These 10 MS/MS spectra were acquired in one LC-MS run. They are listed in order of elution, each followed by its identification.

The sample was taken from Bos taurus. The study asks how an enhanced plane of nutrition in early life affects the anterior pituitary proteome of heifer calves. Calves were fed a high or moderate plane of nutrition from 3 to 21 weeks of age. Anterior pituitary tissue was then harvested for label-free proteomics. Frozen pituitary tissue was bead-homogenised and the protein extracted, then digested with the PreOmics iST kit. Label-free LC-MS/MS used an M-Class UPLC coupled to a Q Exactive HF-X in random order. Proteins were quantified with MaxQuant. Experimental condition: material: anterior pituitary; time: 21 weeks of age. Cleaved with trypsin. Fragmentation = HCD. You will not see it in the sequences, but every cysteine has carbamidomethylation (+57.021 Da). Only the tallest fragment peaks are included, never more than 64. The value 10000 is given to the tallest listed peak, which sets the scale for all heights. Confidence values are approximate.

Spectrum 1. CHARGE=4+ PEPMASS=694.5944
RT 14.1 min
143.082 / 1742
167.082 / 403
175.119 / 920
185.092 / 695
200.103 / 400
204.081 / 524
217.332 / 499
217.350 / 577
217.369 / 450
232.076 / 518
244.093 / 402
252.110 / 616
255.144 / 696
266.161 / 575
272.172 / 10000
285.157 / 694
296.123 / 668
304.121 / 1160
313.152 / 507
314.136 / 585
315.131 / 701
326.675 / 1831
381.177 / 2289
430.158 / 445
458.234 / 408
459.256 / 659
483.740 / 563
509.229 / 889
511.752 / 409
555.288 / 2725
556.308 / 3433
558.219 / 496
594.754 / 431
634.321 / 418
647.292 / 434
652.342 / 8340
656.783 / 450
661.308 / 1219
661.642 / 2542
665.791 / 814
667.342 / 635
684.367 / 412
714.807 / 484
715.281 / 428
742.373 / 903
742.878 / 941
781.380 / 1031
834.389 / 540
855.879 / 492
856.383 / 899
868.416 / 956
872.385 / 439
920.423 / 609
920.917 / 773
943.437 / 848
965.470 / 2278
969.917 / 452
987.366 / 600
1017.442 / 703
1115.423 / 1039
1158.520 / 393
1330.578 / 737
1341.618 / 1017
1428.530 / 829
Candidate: HKPEATTQEAAAAKPEATSGDQPPSAGK
Chance of being right: 90%
Peak annotations:
459.26,y5
556.31,y6
684.37,y7
943.44,y10
1341.62,y14
266.16,b2
511.75,b9(2+)
834.39,b25(3+)
667.34,y7-NH3
781.38,y8-H2O

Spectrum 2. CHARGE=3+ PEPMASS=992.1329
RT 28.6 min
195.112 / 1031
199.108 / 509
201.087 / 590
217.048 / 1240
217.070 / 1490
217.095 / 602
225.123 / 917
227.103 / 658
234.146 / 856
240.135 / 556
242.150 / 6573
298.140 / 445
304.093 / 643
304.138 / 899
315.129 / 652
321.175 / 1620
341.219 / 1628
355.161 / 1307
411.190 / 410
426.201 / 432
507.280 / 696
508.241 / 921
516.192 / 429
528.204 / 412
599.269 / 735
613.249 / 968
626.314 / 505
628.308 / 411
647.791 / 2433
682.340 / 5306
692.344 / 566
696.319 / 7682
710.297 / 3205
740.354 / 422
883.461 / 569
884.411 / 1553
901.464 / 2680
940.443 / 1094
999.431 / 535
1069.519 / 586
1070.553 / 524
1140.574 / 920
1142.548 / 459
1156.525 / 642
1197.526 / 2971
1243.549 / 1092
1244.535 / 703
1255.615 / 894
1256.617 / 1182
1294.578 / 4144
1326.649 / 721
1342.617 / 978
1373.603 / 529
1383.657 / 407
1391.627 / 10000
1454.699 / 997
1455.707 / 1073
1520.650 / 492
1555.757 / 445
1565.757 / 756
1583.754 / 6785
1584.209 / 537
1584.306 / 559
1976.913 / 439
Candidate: IQVSSEKEPAADAGAEPPPTDSDPTYSSK
Chance of being right: 99%
Peak annotations:
234.15,y2
321.18,y3
682.34,y6
884.41,y8
999.43,y9
1197.53,y11
599.27,y11(2+)
1294.58,y12
647.79,y12(2+)
1391.63,y13
696.32,y13(2+)
1520.65,y14
242.15,b2
341.22,b3
901.46,b8
1140.57,b11
1255.62,b12
628.31,b12(2+)
1326.65,b13
1383.66,b14
692.34,b14(2+)
1454.70,b15
1583.75,b16
1373.60,y13-H2O
225.12,b2-NH3
626.31,b6-H2O
883.46,b8-H2O
1565.76,b16-H2O
1555.76,a16
195.11,internal PP
199.11,internal PT
201.09,internal AE
227.10,internal EP
240.14,internal PAA
298.14,internal EPA
315.13,internal ADAG
355.16,internal PAAD
411.19,internal PPTD
508.24,internal PPPTD
516.19,internal PTDSD
613.25,internal PPTDSD
1256.62,b12 M+1
1455.71,b15 M+1

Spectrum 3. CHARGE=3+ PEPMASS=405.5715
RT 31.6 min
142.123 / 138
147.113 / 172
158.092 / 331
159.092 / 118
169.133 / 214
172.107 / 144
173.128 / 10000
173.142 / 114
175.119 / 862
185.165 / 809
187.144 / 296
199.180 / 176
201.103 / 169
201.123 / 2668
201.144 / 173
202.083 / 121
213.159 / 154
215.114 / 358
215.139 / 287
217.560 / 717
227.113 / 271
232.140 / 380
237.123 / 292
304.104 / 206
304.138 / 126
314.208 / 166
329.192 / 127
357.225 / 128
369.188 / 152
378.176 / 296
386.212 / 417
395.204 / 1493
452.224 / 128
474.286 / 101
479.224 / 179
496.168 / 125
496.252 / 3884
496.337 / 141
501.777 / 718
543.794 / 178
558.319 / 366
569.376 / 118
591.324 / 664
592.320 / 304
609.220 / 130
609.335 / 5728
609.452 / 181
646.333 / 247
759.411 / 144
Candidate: VLSRLPYGPGR
Chance of being right: 90%
Peak annotations:
175.12,y1
232.14,y2
329.19,y3
386.21,y4
646.33,y6
759.41,y7
501.78,y9(2+)
558.32,y10(2+)
213.16,b2
569.38,b5
158.09,y1-NH3
215.11,y2-NH3
369.19,y4-NH3
185.17,a2

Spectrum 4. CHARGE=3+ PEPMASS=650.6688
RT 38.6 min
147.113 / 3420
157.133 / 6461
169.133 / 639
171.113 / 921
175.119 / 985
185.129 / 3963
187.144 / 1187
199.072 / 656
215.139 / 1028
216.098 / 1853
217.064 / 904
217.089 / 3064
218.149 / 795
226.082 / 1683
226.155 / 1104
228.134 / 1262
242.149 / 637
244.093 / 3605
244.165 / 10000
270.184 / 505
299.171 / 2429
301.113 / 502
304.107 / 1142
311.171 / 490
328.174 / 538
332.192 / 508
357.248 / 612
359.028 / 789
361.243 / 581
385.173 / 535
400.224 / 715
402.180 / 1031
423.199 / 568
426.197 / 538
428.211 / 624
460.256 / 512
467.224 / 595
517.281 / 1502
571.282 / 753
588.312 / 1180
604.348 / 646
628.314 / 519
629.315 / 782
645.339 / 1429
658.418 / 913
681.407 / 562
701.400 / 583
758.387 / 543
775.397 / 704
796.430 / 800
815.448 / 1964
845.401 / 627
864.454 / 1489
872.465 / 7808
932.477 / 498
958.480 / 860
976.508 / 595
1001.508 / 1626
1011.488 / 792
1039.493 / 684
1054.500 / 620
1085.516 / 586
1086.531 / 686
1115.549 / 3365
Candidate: LTEDRETLQYLQQNAK
Chance of being right: 99%
Peak annotations:
147.11,y1
218.15,y2
332.19,y3
460.26,y4
588.31,y5
701.40,y6
864.45,y7
215.14,b2
845.40,b7
423.20,b7(2+)
958.48,b8
1086.53,b9
571.28,y5-NH3
187.14,a2

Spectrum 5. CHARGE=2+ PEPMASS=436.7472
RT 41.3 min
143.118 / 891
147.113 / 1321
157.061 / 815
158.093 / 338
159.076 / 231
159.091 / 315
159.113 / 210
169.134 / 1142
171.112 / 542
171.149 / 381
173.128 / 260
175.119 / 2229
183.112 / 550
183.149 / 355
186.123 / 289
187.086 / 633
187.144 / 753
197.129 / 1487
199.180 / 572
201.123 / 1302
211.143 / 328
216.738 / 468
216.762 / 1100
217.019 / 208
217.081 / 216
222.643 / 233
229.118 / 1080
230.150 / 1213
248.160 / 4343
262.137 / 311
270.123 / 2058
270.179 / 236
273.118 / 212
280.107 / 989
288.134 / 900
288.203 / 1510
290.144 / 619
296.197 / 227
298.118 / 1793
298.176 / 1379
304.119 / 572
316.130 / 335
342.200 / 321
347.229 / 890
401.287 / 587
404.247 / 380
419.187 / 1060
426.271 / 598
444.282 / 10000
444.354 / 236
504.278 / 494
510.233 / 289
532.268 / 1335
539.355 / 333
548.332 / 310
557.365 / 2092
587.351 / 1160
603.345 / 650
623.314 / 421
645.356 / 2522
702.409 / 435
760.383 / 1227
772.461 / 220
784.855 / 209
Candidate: EWLPVTK
Chance of being right: 95%
Peak annotations:
147.11,y1
248.16,y2
347.23,y3
444.28,y4
222.64,y4(2+)
557.37,y5
316.13,b2
230.15,y2-H2O
426.27,y4-H2O
539.36,y5-H2O
270.18,y5-H2O(2+)
298.12,b2-H2O
288.13,a2
169.13,internal PV-CO
173.13,internal VT-CO
183.11,internal VT-H2O
183.15,internal LP-CO
197.13,internal PV
201.12,internal VT
211.14,internal LP
298.18,internal PVT
159.09,immonium W

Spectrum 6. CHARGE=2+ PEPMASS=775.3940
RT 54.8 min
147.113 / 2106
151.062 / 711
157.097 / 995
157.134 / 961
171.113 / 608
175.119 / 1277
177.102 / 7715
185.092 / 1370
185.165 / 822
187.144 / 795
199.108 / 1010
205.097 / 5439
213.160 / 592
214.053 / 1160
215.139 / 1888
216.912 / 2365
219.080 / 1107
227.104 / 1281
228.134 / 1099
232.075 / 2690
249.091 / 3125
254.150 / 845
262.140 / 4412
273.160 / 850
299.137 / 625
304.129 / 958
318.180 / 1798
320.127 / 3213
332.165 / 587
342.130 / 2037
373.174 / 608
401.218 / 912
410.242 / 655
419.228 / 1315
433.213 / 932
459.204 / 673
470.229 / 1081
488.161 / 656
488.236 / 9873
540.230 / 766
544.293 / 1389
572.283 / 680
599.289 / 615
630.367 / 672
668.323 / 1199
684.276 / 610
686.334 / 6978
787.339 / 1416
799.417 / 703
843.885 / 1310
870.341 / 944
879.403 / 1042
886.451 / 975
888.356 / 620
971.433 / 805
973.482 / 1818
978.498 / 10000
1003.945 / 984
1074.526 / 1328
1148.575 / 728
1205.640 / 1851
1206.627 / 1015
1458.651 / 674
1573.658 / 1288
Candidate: ACLGGLPSNAYSAIR
Chance of being right: 90%
Peak annotations:
175.12,y1
978.50,y9
1205.64,y12
232.08,b2
459.20,b5
572.28,b6
544.29,a6
Apparently also in the isolation window: GFITM[+15.9949]ALNSCHTSSLPTPEDK/3 at m/z 774.70, with y1 147.11, b2 205.10, y2 262.14, b3 318.18, b4 419.23, y4 488.24, y6 686.33, y7 799.42, y8 886.45, y9 973.48, y10 1074.53, y13 1458.65

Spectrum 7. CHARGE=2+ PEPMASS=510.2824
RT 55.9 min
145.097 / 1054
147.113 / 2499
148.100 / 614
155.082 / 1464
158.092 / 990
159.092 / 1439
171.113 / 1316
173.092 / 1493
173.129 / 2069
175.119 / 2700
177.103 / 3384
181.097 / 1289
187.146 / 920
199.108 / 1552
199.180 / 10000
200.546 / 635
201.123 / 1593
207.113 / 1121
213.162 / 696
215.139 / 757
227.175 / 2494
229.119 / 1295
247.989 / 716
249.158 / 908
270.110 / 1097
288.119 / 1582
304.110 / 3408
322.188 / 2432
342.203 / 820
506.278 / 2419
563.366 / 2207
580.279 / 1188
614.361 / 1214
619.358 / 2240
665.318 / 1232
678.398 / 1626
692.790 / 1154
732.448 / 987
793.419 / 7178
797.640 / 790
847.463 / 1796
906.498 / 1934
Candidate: ATDLLTVMR
Chance of being right: 99%
Peak annotations:
175.12,y1
506.28,y4
619.36,y5
732.45,y6
847.46,y7
173.09,b2
288.12,b3
158.09,y1-NH3
155.08,b2-H2O
270.11,b3-H2O
145.10,a2
342.20,internal DLL

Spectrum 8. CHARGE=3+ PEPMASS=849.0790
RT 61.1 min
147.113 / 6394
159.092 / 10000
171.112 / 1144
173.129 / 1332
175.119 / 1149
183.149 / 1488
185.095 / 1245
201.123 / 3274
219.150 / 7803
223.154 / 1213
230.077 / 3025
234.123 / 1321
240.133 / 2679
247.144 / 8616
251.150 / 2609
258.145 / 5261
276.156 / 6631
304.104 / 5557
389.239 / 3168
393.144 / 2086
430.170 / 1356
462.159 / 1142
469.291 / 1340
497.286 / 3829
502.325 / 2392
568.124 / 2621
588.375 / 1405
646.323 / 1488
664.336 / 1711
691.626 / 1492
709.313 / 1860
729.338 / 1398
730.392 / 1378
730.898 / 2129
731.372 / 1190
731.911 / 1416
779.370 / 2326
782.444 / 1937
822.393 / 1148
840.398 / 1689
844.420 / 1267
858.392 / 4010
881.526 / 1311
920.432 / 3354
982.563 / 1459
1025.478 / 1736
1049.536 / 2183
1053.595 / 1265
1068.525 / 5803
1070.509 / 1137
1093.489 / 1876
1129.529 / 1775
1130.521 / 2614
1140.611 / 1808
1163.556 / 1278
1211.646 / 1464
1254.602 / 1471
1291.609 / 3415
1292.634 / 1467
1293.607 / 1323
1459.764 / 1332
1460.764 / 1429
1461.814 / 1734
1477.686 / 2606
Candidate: FVIHCNSPIWGADKCEELLEK
Chance of being right: 99%
Peak annotations:
147.11,y1
276.16,y2
389.24,y3
502.33,y4
920.43,y7
1163.56,y9
1291.61,y11
646.32,y11(2+)
1477.69,y12
844.42,y14(2+)
1093.49,y18(2+)
729.34,y18(3+)
247.14,b2
497.29,b4
858.39,b7
1068.53,b9
1254.60,b10
258.15,y2-H2O
840.40,b7-H2O
1293.61,b11-H2O
219.15,a2
469.29,a4
223.15,internal IH-CO
251.15,internal IH
430.17,internal WGAD
159.09,immonium W

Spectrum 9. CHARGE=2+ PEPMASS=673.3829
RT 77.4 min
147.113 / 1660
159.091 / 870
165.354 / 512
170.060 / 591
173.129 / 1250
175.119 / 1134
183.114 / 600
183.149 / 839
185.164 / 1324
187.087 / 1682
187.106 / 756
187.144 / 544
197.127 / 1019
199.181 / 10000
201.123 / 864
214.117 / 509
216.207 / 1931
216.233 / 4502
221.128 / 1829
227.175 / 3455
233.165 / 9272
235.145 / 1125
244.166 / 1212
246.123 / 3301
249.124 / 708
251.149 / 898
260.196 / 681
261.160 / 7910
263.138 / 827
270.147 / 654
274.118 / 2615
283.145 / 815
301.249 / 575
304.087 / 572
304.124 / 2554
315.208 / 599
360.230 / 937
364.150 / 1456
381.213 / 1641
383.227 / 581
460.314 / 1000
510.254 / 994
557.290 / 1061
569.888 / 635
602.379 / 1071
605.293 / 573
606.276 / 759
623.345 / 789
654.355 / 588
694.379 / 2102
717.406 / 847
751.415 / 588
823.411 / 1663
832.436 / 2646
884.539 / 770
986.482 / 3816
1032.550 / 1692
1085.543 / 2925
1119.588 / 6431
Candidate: LLSSLDDAASLLK
Chance of being right: 99%
Peak annotations:
147.11,y1
260.20,y2
460.31,y4
602.38,y6
717.41,y7
832.44,y8
1032.55,y10
1119.59,y11
227.18,b2
383.23,b4-H2O
199.18,a2
Apparently also in the isolation window: FLVYEALEYAK/2 at m/z 673.36, with b2 261.16, y3 381.21, y4 510.25, y7 823.41, y8 986.48, y9 1085.54

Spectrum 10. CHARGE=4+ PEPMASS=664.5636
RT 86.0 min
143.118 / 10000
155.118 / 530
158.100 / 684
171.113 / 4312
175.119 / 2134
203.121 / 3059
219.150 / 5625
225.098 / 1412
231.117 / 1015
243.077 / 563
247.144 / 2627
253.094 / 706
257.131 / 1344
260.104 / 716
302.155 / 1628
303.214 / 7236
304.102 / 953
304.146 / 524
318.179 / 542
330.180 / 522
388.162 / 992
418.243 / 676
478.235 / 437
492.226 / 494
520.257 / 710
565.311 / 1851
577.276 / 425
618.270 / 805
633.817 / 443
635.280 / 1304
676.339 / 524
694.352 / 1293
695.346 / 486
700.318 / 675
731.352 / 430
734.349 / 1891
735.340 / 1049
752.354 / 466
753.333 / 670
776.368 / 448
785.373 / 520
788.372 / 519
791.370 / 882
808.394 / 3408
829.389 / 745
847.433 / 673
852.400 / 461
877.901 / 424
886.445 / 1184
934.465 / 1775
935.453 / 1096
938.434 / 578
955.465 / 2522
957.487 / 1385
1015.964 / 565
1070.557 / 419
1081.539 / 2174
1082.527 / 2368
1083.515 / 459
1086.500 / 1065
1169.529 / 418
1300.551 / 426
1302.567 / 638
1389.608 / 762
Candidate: AVMVSHYIHDLSSEMFNEFDKR
Chance of being right: 99%
Peak annotations:
175.12,y1
303.21,y2
418.24,y3
565.31,y4
694.35,y5
808.39,y6
955.47,y7
478.24,y7(2+)
1086.50,y8
1302.57,y10
1389.61,y11
877.90,y14(2+)
1015.96,y16(2+)
752.35,y18(3+)
171.11,b2
302.16,b3
788.37,b7
577.28,b10(2+)
633.82,b11(2+)
785.37,b14(2+)
676.34,y5-H2O
791.37,y6-NH3
938.43,y7-NH3
776.37,b14-H2O(2+)
143.12,a2
203.12,internal VM-CO
225.10,internal SH
231.12,internal VM
253.09,internal HD
388.16,internal SHY